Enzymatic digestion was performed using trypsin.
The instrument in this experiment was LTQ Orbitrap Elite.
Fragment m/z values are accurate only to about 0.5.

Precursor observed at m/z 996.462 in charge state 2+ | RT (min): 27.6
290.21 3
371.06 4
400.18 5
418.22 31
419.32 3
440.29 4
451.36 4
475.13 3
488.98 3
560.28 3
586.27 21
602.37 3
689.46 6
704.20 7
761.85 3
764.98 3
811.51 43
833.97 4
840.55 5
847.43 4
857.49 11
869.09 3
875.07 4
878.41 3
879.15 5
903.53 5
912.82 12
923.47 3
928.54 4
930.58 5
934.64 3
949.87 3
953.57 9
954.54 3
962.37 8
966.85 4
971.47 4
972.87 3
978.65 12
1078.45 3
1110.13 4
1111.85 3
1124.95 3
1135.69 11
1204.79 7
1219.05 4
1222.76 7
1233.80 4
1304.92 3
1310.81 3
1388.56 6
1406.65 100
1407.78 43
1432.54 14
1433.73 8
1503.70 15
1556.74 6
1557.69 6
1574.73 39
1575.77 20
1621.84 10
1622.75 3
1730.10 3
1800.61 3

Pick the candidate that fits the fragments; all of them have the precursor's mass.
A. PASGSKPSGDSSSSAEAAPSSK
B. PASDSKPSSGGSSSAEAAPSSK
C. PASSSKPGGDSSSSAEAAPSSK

PASDSKPSSGGSSSAEAAPSSK, candidate B. Matched fragment ions of the b and y series: 15 for A, 23 for B and 13 for C.

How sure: 99%
Matched peaks: 418.22 = y4; 560.28 = y6; 689.46 = y7; 847.43 = y9; 934.64 = y10; 1078.45 = y12; 1135.69 = y13; 1222.76 = y14; 1406.65 = y16; 1621.84 = y18; 811.51 = y18 2+; 869.09 = y19 2+; 912.82 = y20 2+; 371.06 = b4; 586.27 = b6; 857.49 = b9; 971.47 = b11; 1432.54 = b16; 1503.70 = b17; 1574.73 = b18; 400.18 = y4-H2O; 1388.56 = y16-H2O; 440.29 = b5-H2O; 840.55 = b9-NH3; 953.57 = b11-H2O; 1556.74 = b18-H2O; 419.32 = y4 isotope; 1407.78 = y16 isotope; 1433.73 = b16 isotope; 1575.77 = b18 isotope; 1622.75 = y18 isotope